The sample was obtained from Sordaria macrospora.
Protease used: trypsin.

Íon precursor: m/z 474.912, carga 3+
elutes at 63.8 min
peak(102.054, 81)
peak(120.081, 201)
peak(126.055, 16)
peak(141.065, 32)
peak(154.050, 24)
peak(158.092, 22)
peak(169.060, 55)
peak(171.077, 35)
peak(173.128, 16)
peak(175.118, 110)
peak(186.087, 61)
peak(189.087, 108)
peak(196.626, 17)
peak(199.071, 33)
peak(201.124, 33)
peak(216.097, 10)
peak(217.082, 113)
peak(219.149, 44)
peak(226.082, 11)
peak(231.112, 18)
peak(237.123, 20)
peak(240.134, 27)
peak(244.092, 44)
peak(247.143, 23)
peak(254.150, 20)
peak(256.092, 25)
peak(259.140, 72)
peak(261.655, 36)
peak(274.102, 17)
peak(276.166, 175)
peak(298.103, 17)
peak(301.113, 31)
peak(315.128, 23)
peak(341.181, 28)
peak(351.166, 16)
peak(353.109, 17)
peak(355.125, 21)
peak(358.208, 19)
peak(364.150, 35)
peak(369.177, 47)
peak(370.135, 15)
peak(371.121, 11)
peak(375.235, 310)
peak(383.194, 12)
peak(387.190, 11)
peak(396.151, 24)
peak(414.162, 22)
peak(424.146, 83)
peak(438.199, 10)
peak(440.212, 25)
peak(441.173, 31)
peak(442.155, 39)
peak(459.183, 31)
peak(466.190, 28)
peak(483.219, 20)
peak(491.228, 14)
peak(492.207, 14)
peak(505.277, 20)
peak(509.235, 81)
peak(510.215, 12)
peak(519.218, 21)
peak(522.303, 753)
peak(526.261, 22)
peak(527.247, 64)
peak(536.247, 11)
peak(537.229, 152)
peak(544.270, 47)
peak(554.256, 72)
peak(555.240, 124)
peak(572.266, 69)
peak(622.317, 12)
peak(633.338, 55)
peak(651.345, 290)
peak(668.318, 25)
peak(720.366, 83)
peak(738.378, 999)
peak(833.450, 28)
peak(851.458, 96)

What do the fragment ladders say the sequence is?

Neutral mass 1421.714 Da (precursor m/z 474.912, 3+).

From a start of water plus a proton (19.018), the y ions read from the C-terminal end:
y1 175.118: +156.100 = R
y2 276.166: +101.048 = T
y3 375.235: +99.069 = V
y4 522.303: +147.068 = F
y5 651.345: +129.042 = E
y6 738.378: +87.033 = S
y7 851.458: +113.080 = L/I
From the final y ion to the whole peptide (MH+): 571.26 = a stretch that the mass alone does not identify

b ladder (N-terminus first), start = proton (1.007):
b2 186.087: +185.080 = a gap that fits A + N, or G + Q (order open)
b3 315.128: +129.041 = E
b5 459.183: +144.055 = a gap that fits G + S (order open)
b6 572.266: +113.083 = L/I

Sequence with mass gaps: (185.080 Da)E(144.055 Da)LLSEFVTR. Any L could be I.

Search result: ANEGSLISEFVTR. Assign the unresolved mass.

AN weighs 185.080, for the gap of 185.080.
GS weighs 144.053, for the gap of 144.055.
Whole peptide: calculated 1421.715 Da, measured 1421.714.

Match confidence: 99%
Fragment annotation:
738.378: y6
522.303: y4
375.235: y3
651.345: y5
120.081: immonium F
276.166: y2
555.240: b6-NH3
217.082: int SE
175.118: y1
189.087: int SE-CO
851.458: y7
720.366: y6-H2O
102.054: immonium E
259.140: y2-NH3
554.256: b6-H2O
572.266: b6
186.087: b2
169.060: b2-NH3
633.338: y5-H2O
544.270: a6
244.092: int NE
219.149: int FV-CO
442.155: b5-NH3
261.655: y4++
364.150: int SEF
199.071: int SE-H2O
201.124: int SL
301.113: int NEG
441.173: b5-H2O
459.183: b5
833.450: y7-H2O
256.092: int EGS-H2O
668.318: b7-NH3
247.143: int FV
315.128: b3
158.092: a2
355.125: b4-NH3
505.277: y4-NH3
358.208: y3-NH3
298.103: b3-NH3
274.102: int EGS
173.128: int SL-CO
387.190: int EGSL
226.082: int NE-H2O
216.097: int NE-CO